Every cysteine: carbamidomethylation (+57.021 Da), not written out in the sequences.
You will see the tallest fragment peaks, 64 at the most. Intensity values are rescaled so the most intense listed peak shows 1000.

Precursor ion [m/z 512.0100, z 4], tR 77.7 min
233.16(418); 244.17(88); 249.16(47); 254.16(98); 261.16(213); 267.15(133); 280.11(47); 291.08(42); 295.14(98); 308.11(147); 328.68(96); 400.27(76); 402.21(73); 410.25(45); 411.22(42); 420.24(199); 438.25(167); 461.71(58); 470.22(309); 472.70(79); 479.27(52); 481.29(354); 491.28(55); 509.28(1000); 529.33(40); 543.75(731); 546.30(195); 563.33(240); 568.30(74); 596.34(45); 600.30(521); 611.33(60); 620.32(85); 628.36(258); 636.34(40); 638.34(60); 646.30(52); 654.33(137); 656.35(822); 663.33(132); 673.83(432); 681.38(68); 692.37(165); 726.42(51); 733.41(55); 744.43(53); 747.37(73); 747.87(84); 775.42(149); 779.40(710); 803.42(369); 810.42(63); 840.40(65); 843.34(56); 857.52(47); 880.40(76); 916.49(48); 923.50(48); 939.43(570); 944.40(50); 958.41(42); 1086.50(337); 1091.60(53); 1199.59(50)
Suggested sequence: (+43.01)-RPPSAFFLFCSEYRPK
Est. probability: 0.99
Modified residues: carbamylation on the N-terminus
Monoisotopic mass: 2043.9989 Da
Error: +5.9 ppm
Explained intensity: 52%
Protein: High mobility group protein B1 (HMGB1, P09429)
Protein positions: 97-112
Taxon: Homo sapiens
Precursor neutral mass: 2044.011 Da
Order taken from the database: R1-A5, P15-K16
Peak annotations: 233.16 [FL-CO internal]; 244.17 [y2]; 254.16 [RP internal]; 261.16 [FL internal]; 267.15 [FF-CO internal]; 280.11 [FC-CO internal]; 295.14 [FF internal]; 308.11 [FC internal]; 400.27 [y3]; 461.71 [y7-NH3(2+)]; 470.22 [y7(2+)]; 543.75 [y8(2+)]; 546.30 [y4-NH3]; 563.33 [y4]; 600.30 [y9(2+)]; 673.83 [y10(2+)]; 692.37 [y5]; 747.37 [y11(2+)]; 747.87 [y11(2+)+i]; 779.40 [y6]; 939.43 [y7]; 1086.50 [y8]; 1199.59 [y9]

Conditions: The sample originates from Homo sapiens. The sample: strain: U87 glioma cell line; genotype: EGFRvIII mutant; extract: phosphotyrosine immunoprecipitation. Protein digestion was performed with trypsin. Fragmented by HCD.